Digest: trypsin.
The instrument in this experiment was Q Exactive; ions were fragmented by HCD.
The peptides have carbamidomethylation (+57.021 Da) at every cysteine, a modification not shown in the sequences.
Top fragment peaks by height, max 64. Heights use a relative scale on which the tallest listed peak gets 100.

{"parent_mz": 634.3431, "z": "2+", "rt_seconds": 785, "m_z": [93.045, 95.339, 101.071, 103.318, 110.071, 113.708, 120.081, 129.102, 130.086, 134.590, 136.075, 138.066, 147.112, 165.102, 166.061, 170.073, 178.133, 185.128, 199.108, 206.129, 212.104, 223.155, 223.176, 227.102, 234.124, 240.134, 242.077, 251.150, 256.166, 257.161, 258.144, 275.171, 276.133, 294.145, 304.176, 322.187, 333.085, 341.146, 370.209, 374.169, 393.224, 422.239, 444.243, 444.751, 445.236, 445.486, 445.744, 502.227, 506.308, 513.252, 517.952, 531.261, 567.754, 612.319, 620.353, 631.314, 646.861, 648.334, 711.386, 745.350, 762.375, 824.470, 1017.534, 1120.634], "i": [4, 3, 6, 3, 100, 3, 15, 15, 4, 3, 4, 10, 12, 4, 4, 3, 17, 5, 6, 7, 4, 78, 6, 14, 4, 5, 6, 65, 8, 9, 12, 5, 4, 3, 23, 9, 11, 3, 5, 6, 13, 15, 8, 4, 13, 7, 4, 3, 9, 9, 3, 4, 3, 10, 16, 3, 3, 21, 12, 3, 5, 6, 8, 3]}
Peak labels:
- 101.071: imm. Q
- 110.071: imm. H
- 120.081: imm. F
- 129.102: y1-H2O
- 130.086: y1-NH3
- 147.112: y1
- 185.128: internal LA
- 199.108: internal PE-CO
- 212.104: internal NP
- 223.155: a2
- 227.102: internal PE
- 251.150: b2
- 256.166: internal LAA
- 257.161: y2-H2O
- 258.144: y2-NH3
- 275.171: y2
- 276.133: internal FQ
- 304.176: b3-H2O
- 322.187: b3
- 341.146: internal NPE
- 370.209: internal AAIN
- 374.169: internal PEF
- 393.224: b4
- 422.239: y3
- 502.227: internal PEFQ
- 506.308: b5
- 620.353: b6
- 631.314: y5-NH3
- 648.334: y5
- 745.350: y6-NH3
- 762.375: y6
- 1017.534: y9
Candidate: HLAAINPEFQK (very strong, 99%)
PTMs: none; Formula: C58H90N16O16; Error: -0.3 ppm; Share of listed intensity explained: 73%; Cleavages seen: 8 of 10; Observed mass: 1266.672 Da; Residues whose order the peaks leave open: H1-L2, P7-E8